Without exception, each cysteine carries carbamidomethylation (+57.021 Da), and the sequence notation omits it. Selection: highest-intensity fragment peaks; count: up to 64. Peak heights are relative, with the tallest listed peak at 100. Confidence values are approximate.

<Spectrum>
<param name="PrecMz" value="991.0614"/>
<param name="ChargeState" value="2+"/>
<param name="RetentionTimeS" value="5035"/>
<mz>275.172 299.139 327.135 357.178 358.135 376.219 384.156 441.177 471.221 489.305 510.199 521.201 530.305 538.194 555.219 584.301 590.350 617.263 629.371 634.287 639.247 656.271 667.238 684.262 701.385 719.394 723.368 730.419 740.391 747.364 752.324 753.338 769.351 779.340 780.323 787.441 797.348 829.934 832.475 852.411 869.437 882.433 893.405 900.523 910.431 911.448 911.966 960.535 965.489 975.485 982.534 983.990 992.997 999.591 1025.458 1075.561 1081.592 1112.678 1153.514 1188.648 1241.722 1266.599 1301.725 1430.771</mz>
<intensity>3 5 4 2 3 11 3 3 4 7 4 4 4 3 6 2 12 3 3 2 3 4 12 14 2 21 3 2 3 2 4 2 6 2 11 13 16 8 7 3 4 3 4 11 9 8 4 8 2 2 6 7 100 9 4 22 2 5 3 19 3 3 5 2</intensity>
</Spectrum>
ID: LVDNLNAEIVLGTVQNIR
Match confidence: 0.90
Chemical formula: C86H149N25O28 | Explained intensity: 14% | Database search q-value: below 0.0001 | Neutral mass: 1980.108 Da
Assignments: y4 530.305, y5 629.371, y6 730.419, y7 787.441, y8 900.523, y9 999.591, y10 1112.678, y11 1241.722, b7 740.391, b8 869.437, b10 1081.592, b7-NH3 723.368, b8-NH3 852.411, b9-NH3 965.489

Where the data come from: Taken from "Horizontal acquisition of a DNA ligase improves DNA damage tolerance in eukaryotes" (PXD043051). organism=Adineta vaga. Conditions of this sample: material: whole animal soluble protein extract. Proteolysis: trypsin. The data come from timsTOF Pro.